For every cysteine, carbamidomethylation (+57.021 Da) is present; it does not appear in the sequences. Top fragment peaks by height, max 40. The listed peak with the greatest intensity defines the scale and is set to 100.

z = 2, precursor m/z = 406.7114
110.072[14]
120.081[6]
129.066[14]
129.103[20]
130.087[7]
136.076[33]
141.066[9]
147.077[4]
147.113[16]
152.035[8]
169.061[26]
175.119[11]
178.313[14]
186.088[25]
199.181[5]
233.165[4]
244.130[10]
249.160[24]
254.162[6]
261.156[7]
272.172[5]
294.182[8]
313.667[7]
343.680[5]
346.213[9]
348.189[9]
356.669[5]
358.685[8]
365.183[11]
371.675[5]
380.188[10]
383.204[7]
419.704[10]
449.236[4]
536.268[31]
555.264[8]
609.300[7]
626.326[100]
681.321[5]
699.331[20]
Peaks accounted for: 147.11 -> y1 +K; 261.16 -> y2 +N; 348.19 -> y3 +S; 449.24 -> y4 +T; 536.27 -> y5 +S; 699.33 -> y6 +Y; 129.10 -> y1-18; 130.09 -> y1-17; 244.13 -> y2-17; 681.32 -> y6-18; 249.16 -> a2; 136.08 -> immonium Y
What it could be:
#1 IYSTSNK - very high
Molecular formula: C35H57N9O13
Calculated monoisotopic mass: 811.4076 Da
Precursor mass error: +0.8 ppm
From protein: Immunoglobulin lambda variable 7-43 (IGLV7-43, P04211)
Location: 69-75
Precursor neutral mass: 811.408 Da

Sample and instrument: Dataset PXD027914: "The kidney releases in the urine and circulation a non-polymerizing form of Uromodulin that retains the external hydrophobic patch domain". Organism(s): Homo sapiens. Sample details: method: Orbitrap Fusion Lumos, trypsin digest, EThcD. Protein digestion was performed with trypsin. Frag. method: HCD.